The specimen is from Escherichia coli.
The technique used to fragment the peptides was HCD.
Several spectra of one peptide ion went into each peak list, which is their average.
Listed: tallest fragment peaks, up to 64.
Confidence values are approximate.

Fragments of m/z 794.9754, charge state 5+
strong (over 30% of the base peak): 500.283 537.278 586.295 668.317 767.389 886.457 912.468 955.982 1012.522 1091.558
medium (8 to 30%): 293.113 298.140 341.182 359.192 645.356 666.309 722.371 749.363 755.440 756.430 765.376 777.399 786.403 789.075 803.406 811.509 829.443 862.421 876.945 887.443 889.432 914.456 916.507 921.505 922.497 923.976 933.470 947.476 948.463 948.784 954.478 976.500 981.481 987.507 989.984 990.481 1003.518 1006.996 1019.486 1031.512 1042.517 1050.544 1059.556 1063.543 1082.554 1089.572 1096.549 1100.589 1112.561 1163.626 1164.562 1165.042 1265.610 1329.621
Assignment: EYAPAEDPGVVSVSEIYQYYKEHGYETVVMGASFR (confidence 60%); alternatively anything else (confidence 40%)
Assigned peaks: 537.28 = y5; 668.32 = y6; 767.39 = y7; 749.36 = y7-H2O; 948.46 = y24³⁺; 1164.56 = y19²⁺; 293.11 = b2; 981.48 = y25³⁺; 298.14 = internal-PAE; 1096.55 = y10; 948.78 = y24³⁺+i